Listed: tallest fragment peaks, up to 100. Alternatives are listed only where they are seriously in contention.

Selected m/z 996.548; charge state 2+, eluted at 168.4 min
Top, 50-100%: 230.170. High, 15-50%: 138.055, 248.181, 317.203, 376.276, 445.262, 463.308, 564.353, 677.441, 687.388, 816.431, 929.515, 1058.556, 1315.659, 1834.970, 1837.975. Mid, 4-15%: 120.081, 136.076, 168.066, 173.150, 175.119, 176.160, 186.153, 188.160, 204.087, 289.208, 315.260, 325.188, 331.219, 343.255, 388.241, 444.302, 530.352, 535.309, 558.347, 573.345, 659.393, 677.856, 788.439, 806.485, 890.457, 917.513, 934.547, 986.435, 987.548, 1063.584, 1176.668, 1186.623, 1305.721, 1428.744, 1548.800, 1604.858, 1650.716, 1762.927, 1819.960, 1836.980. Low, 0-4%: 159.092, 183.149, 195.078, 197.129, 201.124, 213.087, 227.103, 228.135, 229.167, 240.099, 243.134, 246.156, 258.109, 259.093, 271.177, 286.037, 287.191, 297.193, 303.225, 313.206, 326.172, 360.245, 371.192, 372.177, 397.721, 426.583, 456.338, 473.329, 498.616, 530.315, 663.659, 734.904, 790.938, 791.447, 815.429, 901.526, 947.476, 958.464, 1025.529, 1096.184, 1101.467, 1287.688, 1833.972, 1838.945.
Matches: {"[TMT6plex]-SAGLEEIEQELTSK[TMT6plex]": 0.99}
Mods: a TMT 6/10/11-plex tag on the N-terminus and a TMT 6/10/11-plex tag on K14
Formula: C80[13C]8H148N18[15N]2O31
Theoretical neutral mass: 1991.0828 Da
From protein: BCAS3 microtubule associated cell migration factor (BCAS3, Q9H6U6)
Species: Homo sapiens
Order not fixed by the main ion series: none
Peaks accounted for:
  230.170 tag ion
  240.099 int. EQ-H2O
  243.134 int. LE
  258.109 int. EQ
  259.093 int. EE
  289.208 a1
  317.203 b1
  360.245 a2
  371.192 int. IEQ
  372.177 int. LEE
  376.276 y1
  388.241 b2
  445.262 b3
  463.308 y2
  530.352 a4
  558.347 b4
  564.353 y3
  659.393 a5
  677.441 y4
  687.388 b5
  788.439 a6
  806.485 y5
  816.431 b6
  901.526 a7
  917.513 y6-NH3
  929.515 b7
  934.547 y6
  987.548 p-H2O++
  1058.556 b8
  1063.584 y7
  1176.668 y8
  1186.623 b9
  1305.721 y9
  1315.659 b10
  1428.744 b11
  1604.858 y12

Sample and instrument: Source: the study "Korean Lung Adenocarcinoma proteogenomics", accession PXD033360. organism=Homo sapiens. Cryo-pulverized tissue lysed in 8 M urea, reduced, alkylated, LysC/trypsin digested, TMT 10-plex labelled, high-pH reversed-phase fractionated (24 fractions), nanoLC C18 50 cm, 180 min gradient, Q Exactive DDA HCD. Recorded for this sample: material: lung tissue; clinical group: never-smoker lung adenocarcinoma without EGFR or ALK alteration; extract: tryptic peptides, high-pH reversed-phase fraction, global proteome; fraction: 24. Protease: trypsin. The instrument was Q Exactive, and the fragmentation method was HCD.